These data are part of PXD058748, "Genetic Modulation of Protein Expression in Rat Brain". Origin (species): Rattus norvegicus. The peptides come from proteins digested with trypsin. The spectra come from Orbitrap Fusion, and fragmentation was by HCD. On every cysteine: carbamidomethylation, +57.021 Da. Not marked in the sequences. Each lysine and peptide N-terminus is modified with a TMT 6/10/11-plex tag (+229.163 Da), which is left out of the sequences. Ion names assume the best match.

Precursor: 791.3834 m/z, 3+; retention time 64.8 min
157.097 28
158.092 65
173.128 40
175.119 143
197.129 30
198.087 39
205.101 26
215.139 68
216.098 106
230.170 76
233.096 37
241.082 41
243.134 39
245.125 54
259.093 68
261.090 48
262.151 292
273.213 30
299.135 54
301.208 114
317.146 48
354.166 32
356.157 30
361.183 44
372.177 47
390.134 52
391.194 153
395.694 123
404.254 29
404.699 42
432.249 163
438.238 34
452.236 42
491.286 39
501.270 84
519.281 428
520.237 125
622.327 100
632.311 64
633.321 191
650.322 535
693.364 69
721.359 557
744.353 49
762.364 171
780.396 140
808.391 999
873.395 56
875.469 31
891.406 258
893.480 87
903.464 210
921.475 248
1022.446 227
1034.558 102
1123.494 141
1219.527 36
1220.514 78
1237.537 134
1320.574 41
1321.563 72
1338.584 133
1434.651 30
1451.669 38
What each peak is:
y1+	175.119
y2+	262.151
y3+	391.194
y4+	520.237
y5+	633.321
y6+	762.364
y7+	891.406
y8+	1022.446
y9+	1123.494
y10+	1237.537
y11+	1338.584
y12+	1451.669
b1+	301.208
b2+	432.249
b3+	519.281
b4+	650.322
b5+	721.359
b6+	808.391
b7+	921.475
b8+	1034.558
y1-NH3+	158.092
y2-NH3+	245.125
y6-H2O+	744.353
y7-H2O+	873.395
y10-H2O+	1219.527
y10-NH3+	1220.514
y11-H2O+	1320.574
y11-NH3+	1321.563
y12-NH3+	1434.651
b3-H2O+	501.270
b4-H2O+	632.311
b7-H2O+	903.464
a1+	273.213
a2+	404.254
a3+	491.286
a4+	622.327
a5+	693.364
a6+	780.396
a7+	893.480
internal LT-H2O	197.129
internal TN-H2O	198.087
internal TM-CO	205.101
internal LT	215.139
internal TN	216.098
internal TM	233.096
internal EE-H2O	241.082
internal EL	243.134
internal EE	259.093
internal ME	261.090
internal TNT-H2O	299.135
internal TNT	317.146
internal EEL-H2O	354.166
internal EEL	372.177
internal MEE	390.134
whole tag	230.170
Proposed peptide: AMSMASILTNTMEELEESR
Chance of being right: 0.99
Formula: C94[13C]4H167N24[15N]O36S3
Precursor error: +0.5 ppm
Explained intensity: 95%
Cleavages seen: 18 of 18
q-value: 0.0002
Measured neutral mass: 2371.128 Da
Order taken from the database: none